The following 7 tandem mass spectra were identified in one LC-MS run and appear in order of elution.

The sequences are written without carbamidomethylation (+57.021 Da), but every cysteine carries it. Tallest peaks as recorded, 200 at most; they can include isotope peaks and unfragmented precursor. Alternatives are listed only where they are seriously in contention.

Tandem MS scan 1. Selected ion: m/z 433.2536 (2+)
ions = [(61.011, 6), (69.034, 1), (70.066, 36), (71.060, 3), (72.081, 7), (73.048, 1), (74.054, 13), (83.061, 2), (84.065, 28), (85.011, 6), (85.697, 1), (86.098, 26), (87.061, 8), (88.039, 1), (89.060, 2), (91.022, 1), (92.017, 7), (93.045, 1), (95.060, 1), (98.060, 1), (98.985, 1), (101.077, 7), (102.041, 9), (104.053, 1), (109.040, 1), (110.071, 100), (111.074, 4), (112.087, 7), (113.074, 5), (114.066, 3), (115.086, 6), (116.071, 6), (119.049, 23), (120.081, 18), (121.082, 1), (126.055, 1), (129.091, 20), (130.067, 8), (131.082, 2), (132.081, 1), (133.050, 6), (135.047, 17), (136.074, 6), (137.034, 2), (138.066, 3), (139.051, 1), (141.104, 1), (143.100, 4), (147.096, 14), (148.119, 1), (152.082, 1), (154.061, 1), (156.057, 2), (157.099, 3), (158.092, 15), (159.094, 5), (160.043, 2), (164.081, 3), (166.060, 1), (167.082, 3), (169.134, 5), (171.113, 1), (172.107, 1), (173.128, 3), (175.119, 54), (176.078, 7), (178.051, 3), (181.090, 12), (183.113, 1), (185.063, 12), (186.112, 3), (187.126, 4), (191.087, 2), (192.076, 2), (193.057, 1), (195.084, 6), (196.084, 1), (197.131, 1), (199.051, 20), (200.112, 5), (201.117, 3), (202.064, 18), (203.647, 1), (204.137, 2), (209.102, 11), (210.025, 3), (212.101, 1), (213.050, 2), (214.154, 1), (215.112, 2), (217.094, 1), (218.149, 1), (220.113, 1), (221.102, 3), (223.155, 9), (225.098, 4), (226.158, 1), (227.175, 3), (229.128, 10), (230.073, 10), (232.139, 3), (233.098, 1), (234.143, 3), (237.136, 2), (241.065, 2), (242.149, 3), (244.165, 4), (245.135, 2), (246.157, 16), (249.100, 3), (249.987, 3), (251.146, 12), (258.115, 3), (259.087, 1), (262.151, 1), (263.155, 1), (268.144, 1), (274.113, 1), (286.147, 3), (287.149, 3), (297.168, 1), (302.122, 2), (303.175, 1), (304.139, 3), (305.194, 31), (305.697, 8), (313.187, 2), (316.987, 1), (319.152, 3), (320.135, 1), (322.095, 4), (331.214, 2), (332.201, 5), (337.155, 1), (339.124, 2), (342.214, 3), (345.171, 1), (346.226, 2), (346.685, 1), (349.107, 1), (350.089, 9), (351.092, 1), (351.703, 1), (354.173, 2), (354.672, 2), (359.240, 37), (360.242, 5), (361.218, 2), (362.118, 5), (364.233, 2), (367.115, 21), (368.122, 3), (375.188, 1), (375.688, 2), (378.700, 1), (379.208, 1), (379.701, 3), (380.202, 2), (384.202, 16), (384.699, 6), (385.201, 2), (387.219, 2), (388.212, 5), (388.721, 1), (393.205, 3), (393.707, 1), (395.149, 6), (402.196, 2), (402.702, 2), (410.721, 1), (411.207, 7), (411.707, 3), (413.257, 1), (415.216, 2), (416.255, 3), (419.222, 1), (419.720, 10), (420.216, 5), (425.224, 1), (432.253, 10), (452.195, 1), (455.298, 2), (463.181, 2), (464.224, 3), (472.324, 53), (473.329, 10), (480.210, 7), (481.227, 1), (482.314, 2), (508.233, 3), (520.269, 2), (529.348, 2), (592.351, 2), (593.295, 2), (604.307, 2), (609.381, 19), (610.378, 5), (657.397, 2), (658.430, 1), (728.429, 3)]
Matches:
#1 HAQIIAGR [confident]
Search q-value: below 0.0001; Precursor neutral mass: 864.493 Da
Annotation: 110.071 is H immonium, 175.119 is y1, 86.098 is L/I immonium, 158.092 is y1-NH3, 209.102 is b2, 112.087 is R-NH3 immonium, 159.094 is y1-NH3 isotope, 111.074 is H immonium isotope, 232.139 is y2, 728.429 is y7, 242.149 is internal-IAG, 319.152 is b3-H2O, 286.147 is y3-NH3, 416.255 is y4, 529.348 is y5, 313.187 is internal-AQI, 215.112 is y2-NH3, 657.397 is y6, 337.155 is b3, 303.175 is y3, 320.135 is b3-NH3

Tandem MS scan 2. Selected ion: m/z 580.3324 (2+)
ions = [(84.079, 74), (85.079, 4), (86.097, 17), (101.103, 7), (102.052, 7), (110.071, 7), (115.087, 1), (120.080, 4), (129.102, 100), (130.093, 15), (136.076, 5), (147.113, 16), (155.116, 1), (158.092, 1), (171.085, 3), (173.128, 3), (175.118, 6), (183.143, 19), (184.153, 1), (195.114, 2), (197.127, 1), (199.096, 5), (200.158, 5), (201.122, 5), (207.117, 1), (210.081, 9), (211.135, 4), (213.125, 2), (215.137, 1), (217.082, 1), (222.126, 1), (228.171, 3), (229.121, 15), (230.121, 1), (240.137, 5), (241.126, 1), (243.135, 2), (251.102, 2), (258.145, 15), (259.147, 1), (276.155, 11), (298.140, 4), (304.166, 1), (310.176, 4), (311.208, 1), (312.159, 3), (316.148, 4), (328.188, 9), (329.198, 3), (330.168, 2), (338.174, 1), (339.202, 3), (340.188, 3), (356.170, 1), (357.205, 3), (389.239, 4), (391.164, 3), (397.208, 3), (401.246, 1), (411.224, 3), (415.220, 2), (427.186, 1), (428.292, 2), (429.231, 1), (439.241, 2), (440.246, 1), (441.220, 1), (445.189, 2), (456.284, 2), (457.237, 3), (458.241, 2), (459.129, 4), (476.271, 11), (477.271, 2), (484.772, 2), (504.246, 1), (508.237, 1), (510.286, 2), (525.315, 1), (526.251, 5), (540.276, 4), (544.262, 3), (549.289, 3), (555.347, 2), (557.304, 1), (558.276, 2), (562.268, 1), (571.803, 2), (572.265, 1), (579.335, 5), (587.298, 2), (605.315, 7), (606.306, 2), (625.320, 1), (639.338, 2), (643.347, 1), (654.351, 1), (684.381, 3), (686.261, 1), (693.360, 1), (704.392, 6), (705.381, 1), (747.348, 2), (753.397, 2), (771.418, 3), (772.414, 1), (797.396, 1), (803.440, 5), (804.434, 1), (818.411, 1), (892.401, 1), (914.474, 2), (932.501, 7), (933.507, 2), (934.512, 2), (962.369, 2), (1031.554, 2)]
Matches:
#1 KVEVVESIEK [confident]
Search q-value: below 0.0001; Precursor neutral mass: 1158.650 Da
Annotation: 129.102 is y1-H2O, 86.097 is L/I immonium, 147.113 is y1, 258.145 is y2-H2O, 476.271 is y4, 276.155 is y2, 328.188 is internal-VEV, 932.501 is y8, 605.315 is y5, 704.392 is y6, 803.440 is y7, 316.148 is internal-VES, 389.239 is y3, 298.140 is internal-VES-H2O, 310.176 is internal-VEV-H2O, 228.171 is b2, 771.418 is b7, 339.202 is b3-H2O, 340.188 is b3-NH3, 684.381 is b6, 1031.554 is y9, 933.507 is y8 isotope, 330.168 is internal-ESI, 456.284 is b4, 477.271 is y4 isotope, 415.220 is internal-VVES, 587.298 is y5-H2O, 914.474 is y8-H2O, 555.347 is b5, 934.512 is y8 2nd isotope, 259.147 is y2-H2O isotope, 429.231 is internal-VESI

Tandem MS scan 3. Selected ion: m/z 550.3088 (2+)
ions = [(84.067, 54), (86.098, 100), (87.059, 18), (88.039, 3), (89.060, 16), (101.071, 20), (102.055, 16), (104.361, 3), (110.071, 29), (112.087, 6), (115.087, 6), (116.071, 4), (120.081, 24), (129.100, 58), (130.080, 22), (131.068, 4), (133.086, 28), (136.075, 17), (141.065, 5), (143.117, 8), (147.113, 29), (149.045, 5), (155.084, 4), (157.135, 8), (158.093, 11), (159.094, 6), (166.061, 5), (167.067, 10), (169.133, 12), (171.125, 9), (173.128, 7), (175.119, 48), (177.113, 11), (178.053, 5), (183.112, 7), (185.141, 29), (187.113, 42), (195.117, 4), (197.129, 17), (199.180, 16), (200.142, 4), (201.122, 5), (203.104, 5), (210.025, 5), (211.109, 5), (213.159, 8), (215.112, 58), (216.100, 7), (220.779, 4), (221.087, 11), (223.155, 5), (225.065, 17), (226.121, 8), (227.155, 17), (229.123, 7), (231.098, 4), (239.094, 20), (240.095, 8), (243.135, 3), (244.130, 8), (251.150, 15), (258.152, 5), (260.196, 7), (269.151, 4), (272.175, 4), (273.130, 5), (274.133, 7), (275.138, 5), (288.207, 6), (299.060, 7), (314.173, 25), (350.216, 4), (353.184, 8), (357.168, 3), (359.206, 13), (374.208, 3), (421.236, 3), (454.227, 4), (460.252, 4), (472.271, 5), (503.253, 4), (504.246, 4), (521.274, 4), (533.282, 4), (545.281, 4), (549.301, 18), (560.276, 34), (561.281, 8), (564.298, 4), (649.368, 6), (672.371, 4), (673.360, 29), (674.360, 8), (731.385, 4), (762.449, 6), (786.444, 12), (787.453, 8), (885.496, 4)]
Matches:
#1 DVVLIGEQAR [confident]
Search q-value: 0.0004; Precursor neutral mass: 1098.603 Da
Annotation: 86.098 is L/I immonium, 175.119 is y1, 560.276 is y5, 673.360 is y6, 314.173 is b3, 101.071 is Q immonium, 102.055 is E immonium, 786.444 is y7, 158.093 is y1-NH3, 787.453 is y7 isotope, 674.360 is y6 isotope, 561.281 is y5 isotope, 112.087 is R-NH3 immonium, 885.496 is y8, 503.253 is y4, 374.208 is y3, 88.039 is a1

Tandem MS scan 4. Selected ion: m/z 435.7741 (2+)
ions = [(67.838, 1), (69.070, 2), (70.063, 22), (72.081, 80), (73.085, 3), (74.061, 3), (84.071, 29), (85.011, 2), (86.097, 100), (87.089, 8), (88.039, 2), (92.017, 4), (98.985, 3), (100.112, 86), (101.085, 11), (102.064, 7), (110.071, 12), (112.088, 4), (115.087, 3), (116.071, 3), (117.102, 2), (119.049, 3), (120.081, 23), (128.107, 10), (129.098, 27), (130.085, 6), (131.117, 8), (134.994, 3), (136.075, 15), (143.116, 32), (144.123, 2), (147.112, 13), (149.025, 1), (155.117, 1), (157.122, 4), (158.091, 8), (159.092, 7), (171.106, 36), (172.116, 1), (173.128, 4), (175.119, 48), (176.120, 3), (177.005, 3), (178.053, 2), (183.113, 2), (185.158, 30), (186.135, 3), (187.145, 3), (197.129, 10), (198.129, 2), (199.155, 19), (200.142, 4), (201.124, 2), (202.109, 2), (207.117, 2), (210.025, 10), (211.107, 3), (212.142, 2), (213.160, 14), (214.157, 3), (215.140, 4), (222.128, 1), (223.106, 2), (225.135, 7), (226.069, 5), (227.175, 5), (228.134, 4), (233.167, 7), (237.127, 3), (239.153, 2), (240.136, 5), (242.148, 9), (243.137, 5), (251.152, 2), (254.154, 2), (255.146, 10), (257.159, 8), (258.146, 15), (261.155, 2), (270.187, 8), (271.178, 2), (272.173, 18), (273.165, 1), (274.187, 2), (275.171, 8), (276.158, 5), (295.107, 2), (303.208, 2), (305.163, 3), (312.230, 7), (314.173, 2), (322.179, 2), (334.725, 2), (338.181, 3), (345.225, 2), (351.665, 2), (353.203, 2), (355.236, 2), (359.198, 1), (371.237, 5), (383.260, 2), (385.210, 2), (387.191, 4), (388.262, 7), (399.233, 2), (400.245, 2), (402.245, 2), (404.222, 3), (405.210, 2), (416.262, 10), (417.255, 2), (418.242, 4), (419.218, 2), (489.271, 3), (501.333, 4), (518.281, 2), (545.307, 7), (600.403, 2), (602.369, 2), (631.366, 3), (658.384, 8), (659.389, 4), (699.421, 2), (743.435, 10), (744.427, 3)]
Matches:
#1 VLLEAAVR [confident]
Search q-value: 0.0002; Precursor neutral mass: 869.534 Da
Annotation: 86.097 is L/I immonium, 72.081 is V immonium, 175.119 is y1, 213.160 is b2, 416.262 is y4, 242.148 is internal-AAV, 158.091 is y1-NH3, 257.159 is y2-NH3, 658.384 is y6, 545.307 is y5, 659.389 is y6 isotope, 112.088 is R-NH3 immonium, 176.120 is y1 isotope, 73.085 is V immonium isotope, 274.187 is y2, 314.173 is internal-LEA, 399.233 is y4-NH3, 345.225 is y3, 385.210 is internal-LEAA

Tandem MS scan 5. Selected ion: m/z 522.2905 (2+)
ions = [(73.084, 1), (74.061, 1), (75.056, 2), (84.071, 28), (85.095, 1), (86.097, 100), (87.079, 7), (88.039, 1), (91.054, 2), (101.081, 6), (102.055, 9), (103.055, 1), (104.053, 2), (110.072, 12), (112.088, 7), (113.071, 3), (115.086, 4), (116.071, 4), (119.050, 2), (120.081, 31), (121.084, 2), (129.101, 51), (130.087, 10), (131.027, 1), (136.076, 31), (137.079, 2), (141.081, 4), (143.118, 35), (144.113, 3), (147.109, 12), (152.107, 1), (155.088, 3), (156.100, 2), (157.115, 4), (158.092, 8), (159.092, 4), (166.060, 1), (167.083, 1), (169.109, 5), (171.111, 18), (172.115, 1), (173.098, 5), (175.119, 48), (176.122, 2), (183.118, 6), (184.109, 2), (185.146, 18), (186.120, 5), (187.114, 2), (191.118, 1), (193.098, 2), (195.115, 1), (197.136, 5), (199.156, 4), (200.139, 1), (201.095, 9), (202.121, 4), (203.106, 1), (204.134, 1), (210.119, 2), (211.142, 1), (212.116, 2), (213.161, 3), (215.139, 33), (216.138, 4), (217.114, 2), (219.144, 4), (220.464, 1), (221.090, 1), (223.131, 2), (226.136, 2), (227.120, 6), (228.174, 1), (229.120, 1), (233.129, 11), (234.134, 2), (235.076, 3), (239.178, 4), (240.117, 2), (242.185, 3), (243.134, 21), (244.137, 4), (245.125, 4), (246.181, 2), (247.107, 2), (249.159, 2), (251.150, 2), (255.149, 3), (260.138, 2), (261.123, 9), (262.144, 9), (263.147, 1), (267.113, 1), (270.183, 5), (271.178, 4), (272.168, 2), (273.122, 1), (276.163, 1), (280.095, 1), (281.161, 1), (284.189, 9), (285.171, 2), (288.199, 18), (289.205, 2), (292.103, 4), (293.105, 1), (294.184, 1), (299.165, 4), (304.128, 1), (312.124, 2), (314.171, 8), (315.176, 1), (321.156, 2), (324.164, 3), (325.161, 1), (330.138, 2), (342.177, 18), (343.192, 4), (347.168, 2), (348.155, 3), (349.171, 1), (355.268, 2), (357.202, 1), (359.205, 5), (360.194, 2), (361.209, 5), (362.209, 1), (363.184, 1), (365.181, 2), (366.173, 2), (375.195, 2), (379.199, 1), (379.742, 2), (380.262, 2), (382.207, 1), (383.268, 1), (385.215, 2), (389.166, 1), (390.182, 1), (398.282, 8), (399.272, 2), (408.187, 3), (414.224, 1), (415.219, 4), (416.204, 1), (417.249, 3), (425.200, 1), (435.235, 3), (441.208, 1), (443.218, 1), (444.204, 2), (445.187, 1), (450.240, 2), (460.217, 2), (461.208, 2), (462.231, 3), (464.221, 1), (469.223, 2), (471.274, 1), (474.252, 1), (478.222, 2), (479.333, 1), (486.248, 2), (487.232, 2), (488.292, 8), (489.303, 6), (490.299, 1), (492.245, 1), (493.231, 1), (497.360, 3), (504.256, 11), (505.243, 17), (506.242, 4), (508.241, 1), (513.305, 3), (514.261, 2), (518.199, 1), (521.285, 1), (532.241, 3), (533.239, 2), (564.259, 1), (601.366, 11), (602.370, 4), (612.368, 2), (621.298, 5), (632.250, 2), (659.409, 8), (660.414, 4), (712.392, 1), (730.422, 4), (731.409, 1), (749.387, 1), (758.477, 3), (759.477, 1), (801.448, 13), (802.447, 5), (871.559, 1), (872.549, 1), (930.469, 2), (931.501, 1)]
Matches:
#1 LEAELAEIR [confident]
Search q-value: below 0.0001; Precursor neutral mass: 1042.566 Da
Annotation: 86.097 is L/I immonium, 175.119 is y1, 215.139 is a2, 243.134 is b2, 288.199 is y2, 801.448 is y7, 601.366 is y5, 102.055 is E immonium, 314.171 is b3, 158.092 is y1-NH3, 112.088 is R-NH3 immonium, 802.447 is y7 isotope, 271.178 is y2-NH3, 415.219 is a4, 602.370 is y5 isotope, 244.137 is b2 isotope, 417.249 is y3, 289.205 is y2 isotope, 176.122 is y1 isotope, 443.218 is b4, 425.200 is b4-H2O, 315.176 is b3 isotope, 357.202 is y6-NH3++, 712.392 is y6-H2O

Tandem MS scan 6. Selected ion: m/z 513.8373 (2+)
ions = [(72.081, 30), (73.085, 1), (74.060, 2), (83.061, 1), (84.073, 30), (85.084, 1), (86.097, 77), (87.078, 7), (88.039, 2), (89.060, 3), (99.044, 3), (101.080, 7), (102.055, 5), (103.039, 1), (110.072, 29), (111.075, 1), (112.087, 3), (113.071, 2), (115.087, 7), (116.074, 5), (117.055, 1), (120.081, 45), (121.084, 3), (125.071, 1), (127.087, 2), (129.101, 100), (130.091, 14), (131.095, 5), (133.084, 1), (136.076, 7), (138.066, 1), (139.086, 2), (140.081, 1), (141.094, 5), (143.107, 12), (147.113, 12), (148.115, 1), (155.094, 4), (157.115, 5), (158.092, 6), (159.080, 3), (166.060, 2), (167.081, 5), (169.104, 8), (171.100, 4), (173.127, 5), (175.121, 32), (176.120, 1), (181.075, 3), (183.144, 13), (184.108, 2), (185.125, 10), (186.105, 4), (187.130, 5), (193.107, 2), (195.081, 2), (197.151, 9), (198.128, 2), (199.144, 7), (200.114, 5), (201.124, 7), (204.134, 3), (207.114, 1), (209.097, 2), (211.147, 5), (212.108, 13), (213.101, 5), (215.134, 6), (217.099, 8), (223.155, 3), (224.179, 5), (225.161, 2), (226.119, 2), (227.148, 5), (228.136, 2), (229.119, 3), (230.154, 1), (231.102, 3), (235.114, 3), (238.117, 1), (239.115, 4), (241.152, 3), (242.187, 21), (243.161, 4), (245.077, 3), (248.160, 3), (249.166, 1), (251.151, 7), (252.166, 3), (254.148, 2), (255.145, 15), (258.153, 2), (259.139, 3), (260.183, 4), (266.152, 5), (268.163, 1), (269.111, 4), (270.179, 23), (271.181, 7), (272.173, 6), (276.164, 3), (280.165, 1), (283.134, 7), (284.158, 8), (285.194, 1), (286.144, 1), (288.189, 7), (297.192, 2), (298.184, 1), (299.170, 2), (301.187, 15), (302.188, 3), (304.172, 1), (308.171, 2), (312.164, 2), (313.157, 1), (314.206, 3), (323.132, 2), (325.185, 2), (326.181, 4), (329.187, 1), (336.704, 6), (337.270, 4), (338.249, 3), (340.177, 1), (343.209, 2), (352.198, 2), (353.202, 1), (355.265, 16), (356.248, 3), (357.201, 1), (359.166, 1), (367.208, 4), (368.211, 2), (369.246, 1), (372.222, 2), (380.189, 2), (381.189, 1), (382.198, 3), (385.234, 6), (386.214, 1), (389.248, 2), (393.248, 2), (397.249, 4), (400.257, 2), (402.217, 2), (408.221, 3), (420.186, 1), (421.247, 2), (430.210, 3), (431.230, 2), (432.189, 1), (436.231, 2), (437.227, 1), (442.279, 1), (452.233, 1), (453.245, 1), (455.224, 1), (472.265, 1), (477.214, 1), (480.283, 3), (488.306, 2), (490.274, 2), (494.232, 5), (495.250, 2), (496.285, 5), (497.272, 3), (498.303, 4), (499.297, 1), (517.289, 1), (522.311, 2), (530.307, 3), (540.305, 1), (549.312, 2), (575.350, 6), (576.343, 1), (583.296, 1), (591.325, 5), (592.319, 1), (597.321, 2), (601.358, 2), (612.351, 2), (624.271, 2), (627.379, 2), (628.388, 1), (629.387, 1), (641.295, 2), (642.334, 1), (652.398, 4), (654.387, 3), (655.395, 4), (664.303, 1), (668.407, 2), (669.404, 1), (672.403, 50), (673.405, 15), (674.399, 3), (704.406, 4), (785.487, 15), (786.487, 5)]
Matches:
#1 LKLPSVLTR [probable]
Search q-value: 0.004; Precursor neutral mass: 1025.660 Da
Annotation: 86.097 is L/I immonium, 672.403 is y6, 175.121 is y1, 72.081 is V immonium, 270.179 is b5++, 242.187 is b2, 355.265 is b3, 673.405 is y6 isotope, 785.487 is y7, 284.158 is internal-PSV, 575.350 is y5, 336.704 is y6++, 158.092 is y1-NH3, 786.487 is y7 isotope, 224.179 is b2-H2O, 266.152 is internal-PSV-H2O, 112.087 is R-NH3 immonium, 314.206 is internal-VLT, 654.387 is y6-H2O, 259.139 is y2-NH3, 276.164 is y2, 338.249 is b3-NH3, 225.161 is b2-NH3, 372.222 is y3-NH3, 74.060 is T immonium, 393.248 is y7++, 389.248 is y3, 258.153 is y2-H2O, 73.085 is V immonium isotope

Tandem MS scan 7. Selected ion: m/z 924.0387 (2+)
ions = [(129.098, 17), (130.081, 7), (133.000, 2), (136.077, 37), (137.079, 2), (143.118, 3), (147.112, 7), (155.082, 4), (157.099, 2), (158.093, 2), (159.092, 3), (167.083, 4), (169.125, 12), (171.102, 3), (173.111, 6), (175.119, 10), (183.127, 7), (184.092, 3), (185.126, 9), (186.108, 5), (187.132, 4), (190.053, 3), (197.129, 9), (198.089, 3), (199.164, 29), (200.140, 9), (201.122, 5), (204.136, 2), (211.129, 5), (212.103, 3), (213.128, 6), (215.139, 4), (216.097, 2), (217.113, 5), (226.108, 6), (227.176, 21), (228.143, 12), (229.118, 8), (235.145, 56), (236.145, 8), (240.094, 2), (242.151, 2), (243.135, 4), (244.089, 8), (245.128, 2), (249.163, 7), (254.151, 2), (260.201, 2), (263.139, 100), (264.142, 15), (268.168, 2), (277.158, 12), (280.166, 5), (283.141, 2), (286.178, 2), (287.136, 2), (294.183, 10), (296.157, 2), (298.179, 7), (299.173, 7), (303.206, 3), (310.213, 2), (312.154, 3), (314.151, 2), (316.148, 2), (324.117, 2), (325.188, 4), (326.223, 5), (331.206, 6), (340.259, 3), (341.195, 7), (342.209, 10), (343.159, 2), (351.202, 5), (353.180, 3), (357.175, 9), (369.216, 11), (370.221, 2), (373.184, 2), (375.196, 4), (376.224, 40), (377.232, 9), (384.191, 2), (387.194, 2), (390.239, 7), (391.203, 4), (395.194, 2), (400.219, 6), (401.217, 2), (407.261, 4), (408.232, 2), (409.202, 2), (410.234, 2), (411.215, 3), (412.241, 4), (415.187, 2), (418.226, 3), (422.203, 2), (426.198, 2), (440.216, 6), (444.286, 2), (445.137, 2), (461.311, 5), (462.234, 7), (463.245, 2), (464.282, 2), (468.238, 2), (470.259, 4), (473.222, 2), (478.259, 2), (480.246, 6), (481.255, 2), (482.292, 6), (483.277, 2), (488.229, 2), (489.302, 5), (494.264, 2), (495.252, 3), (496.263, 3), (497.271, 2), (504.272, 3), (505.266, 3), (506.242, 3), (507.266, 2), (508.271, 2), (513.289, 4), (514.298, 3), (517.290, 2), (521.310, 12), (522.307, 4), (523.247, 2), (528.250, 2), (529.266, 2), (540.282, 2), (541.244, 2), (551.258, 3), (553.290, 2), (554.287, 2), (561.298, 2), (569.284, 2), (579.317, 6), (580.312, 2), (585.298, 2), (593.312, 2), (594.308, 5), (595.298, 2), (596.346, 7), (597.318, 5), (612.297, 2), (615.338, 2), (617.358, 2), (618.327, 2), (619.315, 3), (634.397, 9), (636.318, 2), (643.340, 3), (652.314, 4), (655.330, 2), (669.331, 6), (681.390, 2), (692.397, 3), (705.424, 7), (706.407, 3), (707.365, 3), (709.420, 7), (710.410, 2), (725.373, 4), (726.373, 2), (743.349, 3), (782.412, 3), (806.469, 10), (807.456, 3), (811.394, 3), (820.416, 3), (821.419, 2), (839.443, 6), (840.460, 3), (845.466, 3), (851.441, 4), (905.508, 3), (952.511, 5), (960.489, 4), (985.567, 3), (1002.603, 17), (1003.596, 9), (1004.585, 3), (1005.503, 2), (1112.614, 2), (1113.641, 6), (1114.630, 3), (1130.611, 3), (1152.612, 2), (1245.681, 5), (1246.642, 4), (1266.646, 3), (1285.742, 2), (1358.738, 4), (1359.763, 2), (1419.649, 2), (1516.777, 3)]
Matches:
#1 VYIILDQPVTALNLFK [confident]
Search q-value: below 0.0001; Precursor neutral mass: 1846.063 Da
Annotation: 263.139 is b2, 235.145 is a2, 376.224 is b3, 136.077 is Y immonium, 227.176 is internal-II, 1002.603 is y9, 264.142 is b2 isotope, 521.310 is y4, 277.158 is y2-NH3, 806.469 is y7, 294.183 is y2, 357.175 is internal-LDQ, 197.129 is internal-PV, 634.397 is y5, 229.118 is internal-LD, 236.145 is a2 isotope, 705.424 is y6, 147.112 is y1, 390.239 is y3-NH3, 299.173 is internal-ALN, 400.219 is internal-TALN, 1113.641 is y10-NH3, 440.216 is internal-DQPV, 489.302 is b4, 201.122 is internal-VT, 461.311 is a4, 1245.681 is y11, 325.188 is internal-QPV, 470.259 is internal-ILDQ, 407.261 is y3, 985.567 is y9-NH3, 504.272 is y4-NH3, 845.466 is b7, 340.259 is internal-IIL, 137.079 is Y immonium isotope, 268.168 is internal-TAL-H2O, 617.358 is y5-NH3, 245.128 is b2-H2O, 286.178 is internal-TAL

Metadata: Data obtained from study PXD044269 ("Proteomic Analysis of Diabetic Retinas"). Sample from Mus musculus. The study asks how diabetes changes the retinal proteome and O-glycoproteome in mice. Retinas from streptozotocin-induced diabetic and vehicle-treated control mice were taken 12 weeks after injection and analysed by global GeLC-MS/MS proteomics, with a separate O-glycan enriched workflow. Recorded for this sample: strain: C57BL/6J; material: retina; extract: global proteome (no glycan enrichment). The sample was digested using trypsin. Source instrument: LTQ Orbitrap Velos.